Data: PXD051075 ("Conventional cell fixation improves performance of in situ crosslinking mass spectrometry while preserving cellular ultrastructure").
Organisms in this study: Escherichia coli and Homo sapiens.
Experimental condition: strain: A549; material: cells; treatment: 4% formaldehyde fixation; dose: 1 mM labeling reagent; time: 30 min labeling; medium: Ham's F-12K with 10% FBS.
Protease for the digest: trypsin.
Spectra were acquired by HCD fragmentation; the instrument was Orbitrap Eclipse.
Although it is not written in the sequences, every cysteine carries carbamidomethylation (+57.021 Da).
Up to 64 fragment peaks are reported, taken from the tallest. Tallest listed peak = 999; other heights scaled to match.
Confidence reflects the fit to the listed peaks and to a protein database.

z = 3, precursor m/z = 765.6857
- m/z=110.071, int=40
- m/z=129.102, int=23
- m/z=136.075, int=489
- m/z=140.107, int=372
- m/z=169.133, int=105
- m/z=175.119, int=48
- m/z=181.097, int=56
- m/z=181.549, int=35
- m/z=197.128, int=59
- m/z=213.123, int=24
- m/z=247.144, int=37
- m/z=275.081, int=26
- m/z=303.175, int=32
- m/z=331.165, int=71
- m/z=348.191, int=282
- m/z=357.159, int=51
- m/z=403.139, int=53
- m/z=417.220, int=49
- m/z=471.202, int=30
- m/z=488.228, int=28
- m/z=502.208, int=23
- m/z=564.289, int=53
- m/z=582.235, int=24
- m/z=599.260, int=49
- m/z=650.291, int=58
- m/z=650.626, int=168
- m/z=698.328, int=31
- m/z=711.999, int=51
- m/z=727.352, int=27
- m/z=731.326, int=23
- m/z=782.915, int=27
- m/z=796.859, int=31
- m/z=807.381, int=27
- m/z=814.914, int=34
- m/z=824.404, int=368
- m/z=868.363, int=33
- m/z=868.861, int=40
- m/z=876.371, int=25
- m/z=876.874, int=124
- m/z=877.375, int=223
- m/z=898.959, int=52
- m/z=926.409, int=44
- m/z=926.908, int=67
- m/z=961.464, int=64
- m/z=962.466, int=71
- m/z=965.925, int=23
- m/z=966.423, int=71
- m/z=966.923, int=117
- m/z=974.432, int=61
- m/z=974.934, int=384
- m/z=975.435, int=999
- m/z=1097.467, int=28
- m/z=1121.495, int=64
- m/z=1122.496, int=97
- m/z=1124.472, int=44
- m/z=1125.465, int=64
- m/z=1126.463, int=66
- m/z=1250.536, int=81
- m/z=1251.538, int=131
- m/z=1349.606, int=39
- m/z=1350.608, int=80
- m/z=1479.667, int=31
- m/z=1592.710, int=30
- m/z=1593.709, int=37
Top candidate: YK[+56.0262]PVCNQVECHPYFNQR - 90%
Modifications: propionylation on K2 | Molecular formula: C101H147N29O29S2 | Precursor error: -0.4 ppm | Backbone bonds with an ion: 12 of 16 | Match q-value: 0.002
Annotation:
imm(H): 110.071
imm(Y): 136.075
y1: 175.119
y2: 303.175
b2-NH3: 331.165
b2: 348.191
internal-PVC: 357.159
internal-CNQ: 403.139
y3: 417.220
internal-PVCN: 471.202
internal-VCNQ: 502.208
y4: 564.289
internal-PVCNQ: 599.260
internal-PYFNQ: 650.291
internal-PVCNQV: 698.328
y5: 727.352
y6-NH3: 807.381
y6: 824.404
y13 2+: 876.371
y7: 961.464
y7 iso1: 962.466
y15-NH3 2+: 965.925
y15 2+: 974.432
y8: 1121.495
y9: 1250.536
y10: 1349.606